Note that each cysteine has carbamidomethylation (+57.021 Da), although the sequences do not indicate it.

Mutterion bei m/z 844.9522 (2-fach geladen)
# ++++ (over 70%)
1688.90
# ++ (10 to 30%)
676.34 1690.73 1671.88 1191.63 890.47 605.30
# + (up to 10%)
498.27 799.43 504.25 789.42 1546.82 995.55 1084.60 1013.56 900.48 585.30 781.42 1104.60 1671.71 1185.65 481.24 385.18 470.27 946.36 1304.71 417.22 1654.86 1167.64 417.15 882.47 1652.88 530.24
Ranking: {"AAQNISK[+86.0368]TIATSQNR": "90%"}
Elemental formula: C69H121N23O26
Calculated monoisotopic mass: 1687.8853 Da
Precursor mass error: +2.7 ppm
Matched intensity: 83%
Bond coverage: 10 of 14
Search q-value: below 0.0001
From protein: Prohibitin-2 (Phb2, O35129)
Species: Mus musculus
Observed mass: 1687.890 Da
Explained peaks: 385.18 b4; 417.22 y3; 470.27 a5; 481.24 b5-NH3; 498.27 b5; 504.25 y4; 585.30 b6; 605.30 y5; 676.34 y6; 781.42 b7-H2O; 789.42 y7; 799.43 b7; 882.47 b8-H2O; 890.47 y8; 900.48 b8; 995.55 b9-H2O; 1013.56 b9; 1084.60 b10; 1104.60 y9; 1167.64 b11-H2O; 1185.65 b11; 1191.63 y10; 1304.71 y11; 1546.82 y13; 1688.90 prec

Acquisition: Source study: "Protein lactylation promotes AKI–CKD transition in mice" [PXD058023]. Material from Mus musculus was analysed. Experimental condition: material: kidney. Protease for the digest: trypsin. Spectrometer: timsTOF Pro. Peaks come from MaxQuant's processed lists, in which most multiply charged fragments are given as 1+.